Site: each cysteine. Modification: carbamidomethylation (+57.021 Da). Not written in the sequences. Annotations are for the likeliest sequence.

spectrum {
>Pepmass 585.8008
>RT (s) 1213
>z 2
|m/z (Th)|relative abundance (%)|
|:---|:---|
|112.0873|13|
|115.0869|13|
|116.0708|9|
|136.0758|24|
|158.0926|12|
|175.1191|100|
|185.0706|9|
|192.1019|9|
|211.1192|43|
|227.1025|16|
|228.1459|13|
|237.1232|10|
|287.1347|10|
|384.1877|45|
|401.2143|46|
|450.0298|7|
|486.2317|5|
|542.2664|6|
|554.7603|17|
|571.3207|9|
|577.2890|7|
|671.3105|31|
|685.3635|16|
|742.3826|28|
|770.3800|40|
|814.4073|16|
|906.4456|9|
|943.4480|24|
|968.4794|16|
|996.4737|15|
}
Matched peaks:
112.0873 → imm. R-NH3
158.0926 → y1-NH3
175.1191 → y1
211.1192 → b2-NH3
227.1025 → int PE
228.1459 → b2
287.1347 → y2-NH3
384.1877 → y3-NH3
401.2143 → y3
486.2317 → b4
571.3207 → y5
577.2890 → parent-NH3^2
671.3105 → b6
685.3635 → y6
742.3826 → a7
770.3800 → b7
814.4073 → y7
943.4480 → y8
968.4794 → a9
996.4737 → b9
Sequence: AREENAVPER (99%)
Mods: none | Precursor error: +7.0 ppm | Explained intensity: 82% | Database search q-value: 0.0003

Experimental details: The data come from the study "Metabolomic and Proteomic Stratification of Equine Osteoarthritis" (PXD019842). The biological source of the sample is Equus caballus. Sample details: material: synovial fluid; extract: ProteoMiner depleted. The digesting enzyme was trypsin. The mass spectrometer used for acquisition was Q Exactive.